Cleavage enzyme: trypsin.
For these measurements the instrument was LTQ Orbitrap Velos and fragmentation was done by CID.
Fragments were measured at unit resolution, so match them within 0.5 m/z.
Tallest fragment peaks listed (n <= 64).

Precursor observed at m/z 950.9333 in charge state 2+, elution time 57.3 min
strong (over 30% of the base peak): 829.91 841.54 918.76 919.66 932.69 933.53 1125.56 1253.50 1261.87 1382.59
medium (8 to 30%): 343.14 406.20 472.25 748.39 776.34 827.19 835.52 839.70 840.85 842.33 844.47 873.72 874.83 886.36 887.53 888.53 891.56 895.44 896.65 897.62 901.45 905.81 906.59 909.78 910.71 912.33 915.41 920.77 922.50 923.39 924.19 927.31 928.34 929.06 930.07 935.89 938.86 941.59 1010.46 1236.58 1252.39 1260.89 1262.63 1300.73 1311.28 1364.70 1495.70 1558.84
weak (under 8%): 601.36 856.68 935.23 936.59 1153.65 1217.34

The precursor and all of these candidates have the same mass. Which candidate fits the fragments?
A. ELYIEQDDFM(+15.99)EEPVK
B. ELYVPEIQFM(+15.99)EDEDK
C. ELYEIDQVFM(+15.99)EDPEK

(A)
Matched ions (b and y): 18 for A, 7 for B and 8 for C.

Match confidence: near certain
Peak assignments: {"343.14": "y3", "472.25": "y4", "601.36": "y5", "895.44": "y7", "1010.46": "y8", "1125.56": "y9", "1253.50": "y10", "1382.59": "y11", "1495.70": "y12", "829.91": "y13^2+", "886.36": "y14^2+", "406.20": "b3", "776.34": "b6", "891.56": "b7", "1153.65": "b9", "1236.58": "y10-NH3"}